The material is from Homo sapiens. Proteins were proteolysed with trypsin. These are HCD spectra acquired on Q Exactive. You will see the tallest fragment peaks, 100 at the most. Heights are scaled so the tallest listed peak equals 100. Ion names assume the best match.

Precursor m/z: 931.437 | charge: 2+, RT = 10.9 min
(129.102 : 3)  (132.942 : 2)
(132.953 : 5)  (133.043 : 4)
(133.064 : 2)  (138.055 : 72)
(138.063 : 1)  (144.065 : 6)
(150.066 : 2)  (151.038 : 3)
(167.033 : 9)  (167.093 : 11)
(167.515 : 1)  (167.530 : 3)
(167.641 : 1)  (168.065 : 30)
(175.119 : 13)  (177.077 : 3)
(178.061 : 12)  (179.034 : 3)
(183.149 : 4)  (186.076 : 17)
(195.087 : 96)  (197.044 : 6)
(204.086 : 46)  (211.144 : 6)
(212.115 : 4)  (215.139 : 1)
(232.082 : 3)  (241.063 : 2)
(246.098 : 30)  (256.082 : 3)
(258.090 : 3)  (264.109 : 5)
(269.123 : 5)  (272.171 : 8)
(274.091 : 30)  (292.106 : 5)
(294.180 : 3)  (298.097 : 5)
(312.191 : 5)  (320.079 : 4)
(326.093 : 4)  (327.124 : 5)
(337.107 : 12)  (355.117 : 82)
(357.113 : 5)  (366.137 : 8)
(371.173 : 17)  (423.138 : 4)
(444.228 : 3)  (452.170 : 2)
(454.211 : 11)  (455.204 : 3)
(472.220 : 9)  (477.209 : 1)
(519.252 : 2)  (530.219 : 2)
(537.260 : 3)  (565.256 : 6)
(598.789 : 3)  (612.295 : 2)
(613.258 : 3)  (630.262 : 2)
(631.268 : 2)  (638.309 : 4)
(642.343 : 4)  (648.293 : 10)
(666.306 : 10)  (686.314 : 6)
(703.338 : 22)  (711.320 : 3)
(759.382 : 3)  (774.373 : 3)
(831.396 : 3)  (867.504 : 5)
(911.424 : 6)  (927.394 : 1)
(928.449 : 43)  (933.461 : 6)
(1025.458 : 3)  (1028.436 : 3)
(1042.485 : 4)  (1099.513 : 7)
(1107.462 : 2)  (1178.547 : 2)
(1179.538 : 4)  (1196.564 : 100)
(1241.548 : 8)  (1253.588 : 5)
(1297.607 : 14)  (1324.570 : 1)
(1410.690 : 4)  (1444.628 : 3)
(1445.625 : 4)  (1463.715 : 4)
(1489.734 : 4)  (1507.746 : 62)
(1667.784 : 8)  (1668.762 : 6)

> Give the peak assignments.
133.043 [imm(C(cam))]; 167.093 [a2]; 175.119 [y1]; 177.077 [b2-H2O]; 183.149 [int(PL-CO)]; 195.087 [b2]; 211.144 [int(PL)]; 215.139 [int(LT)]; 258.090 [int(C(cam)P)]; 269.123 [int(PGN)]; 294.180 [int(PLT-H2O)]; 298.097 [int(HC(cam))]; 312.191 [int(PLT)]; 327.124 [a3]; 337.107 [b3-H2O]; 355.117 [b3]; 371.173 [int(C(cam)PL)]; 452.170 [b4]; 472.220 [int(C(cam)PLT)]; 519.252 [y4]; 537.260 [a5]; 565.256 [b5]; 598.789 [y12++]; 638.309 [a6]; 648.293 [b6-H2O]; 666.306 [b6]; 686.314 [y6-NH3]; 703.338 [y6]; 774.373 [y7]; 831.396 [y8]; 911.424 [y9-NH3]; 928.449 [y9]; 1025.458 [y10-NH3]; 1042.485 [y10]; 1099.513 [y11]; 1178.547 [y12-H2O]; 1179.538 [y12-NH3]; 1196.564 [y12]; 1297.607 [y13]; 1410.690 [y14]; 1489.734 [y15-H2O]; 1507.746 [y15]; 1667.784 [y16]

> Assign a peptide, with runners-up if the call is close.
* GHC(cam)PLTPGNPGAPSSQER | confident

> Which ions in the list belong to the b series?
b2, b3, b4, b5 and b6.

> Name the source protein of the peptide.
IGF-like family receptor 1 (IGFLR1, Q9H665), residues 121 to 138.

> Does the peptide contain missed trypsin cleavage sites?
Count: 0.